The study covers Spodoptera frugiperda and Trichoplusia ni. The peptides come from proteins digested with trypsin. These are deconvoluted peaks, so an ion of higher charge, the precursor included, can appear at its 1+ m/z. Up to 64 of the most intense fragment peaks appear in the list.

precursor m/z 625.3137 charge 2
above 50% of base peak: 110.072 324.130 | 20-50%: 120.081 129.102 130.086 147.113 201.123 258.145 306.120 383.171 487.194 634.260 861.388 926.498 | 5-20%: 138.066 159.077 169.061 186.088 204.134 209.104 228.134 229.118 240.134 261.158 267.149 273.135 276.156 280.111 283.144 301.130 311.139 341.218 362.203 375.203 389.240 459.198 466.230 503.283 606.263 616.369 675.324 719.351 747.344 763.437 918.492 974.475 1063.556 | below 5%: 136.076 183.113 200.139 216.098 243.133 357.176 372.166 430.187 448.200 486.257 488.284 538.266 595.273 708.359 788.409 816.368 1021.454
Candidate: DAHYFLNLEK, 99%
Calculated monoisotopic mass: 1248.6139 Da; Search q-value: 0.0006; Measured neutral mass: 1248.613 Da; Order not shown by the fragments: D1-A2
Assigned peaks:
147.11: y1
276.16: y2
389.24: y3
503.28: y4
616.37: y5
763.44: y6
926.50: y7
1063.56: y8
324.13: b3
487.19: b4
634.26: b5
747.34: b6
861.39: b7
974.48: b8
129.10: y1-H2O
130.09: y1-NH3
258.15: y2-H2O
486.26: y4-NH3
169.06: b2-H2O
306.12: b3-H2O
159.08: a2
459.20: a4
606.26: a5
719.35: a6
200.14: int LN-CO
209.10: int AH
228.13: int LN
243.13: int LE
261.16: int FL
273.14: int HY-CO
283.14: int YF-CO
301.13: int HY
311.14: int YF
341.22: int LNL
357.18: int NLE
372.17: int AHY
375.20: int FLN
448.20: int HYF
488.28: int FLNL
538.27: int YFLN
110.07: H immonium
120.08: F immonium
136.08: Y immonium